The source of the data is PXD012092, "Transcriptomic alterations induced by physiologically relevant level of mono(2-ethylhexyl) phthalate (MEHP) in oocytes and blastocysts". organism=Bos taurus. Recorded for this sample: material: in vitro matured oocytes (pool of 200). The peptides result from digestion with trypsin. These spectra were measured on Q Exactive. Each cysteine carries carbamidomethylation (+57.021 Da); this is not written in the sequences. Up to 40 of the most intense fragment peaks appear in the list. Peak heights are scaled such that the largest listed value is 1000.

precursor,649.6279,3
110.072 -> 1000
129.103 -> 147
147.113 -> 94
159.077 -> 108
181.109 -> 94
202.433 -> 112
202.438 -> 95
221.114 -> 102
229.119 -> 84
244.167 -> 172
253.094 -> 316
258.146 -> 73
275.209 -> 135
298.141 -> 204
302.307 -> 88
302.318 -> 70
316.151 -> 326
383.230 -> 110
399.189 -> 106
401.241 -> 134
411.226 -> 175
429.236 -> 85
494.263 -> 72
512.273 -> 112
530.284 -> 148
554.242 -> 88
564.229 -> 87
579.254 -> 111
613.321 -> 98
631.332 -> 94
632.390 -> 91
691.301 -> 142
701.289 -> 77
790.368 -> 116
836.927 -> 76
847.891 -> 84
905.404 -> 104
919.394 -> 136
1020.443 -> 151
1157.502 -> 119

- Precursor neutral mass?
  1945.862 Da [(m/z − 1.00728) × 3].

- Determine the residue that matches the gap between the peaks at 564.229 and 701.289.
  Taking the difference yields 137.060, in agreement with histidine (H), residue mass 137.059.

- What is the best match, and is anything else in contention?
  HDVMAHVHTFAHCCPK 99%

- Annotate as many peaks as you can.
  147.113  y1
244.167  y2
564.229  y4
701.289  y5
919.394  y7
1020.443  y8
1157.502  y9
579.254  y9^2
847.891  y14^2
905.404  y15^2
253.094  b2
554.242  b5
691.301  b6
790.368  b7
129.103  y1-H2O
110.072  H immonium

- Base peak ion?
  The identity of the m/z 110.072 peak is H immonium: the immonium ion of histidine.

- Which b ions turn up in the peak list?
  b2, b5, b6 and b7.

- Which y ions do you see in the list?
  y1, y2, y4, y5, y7, y8, y9, y14 and y15.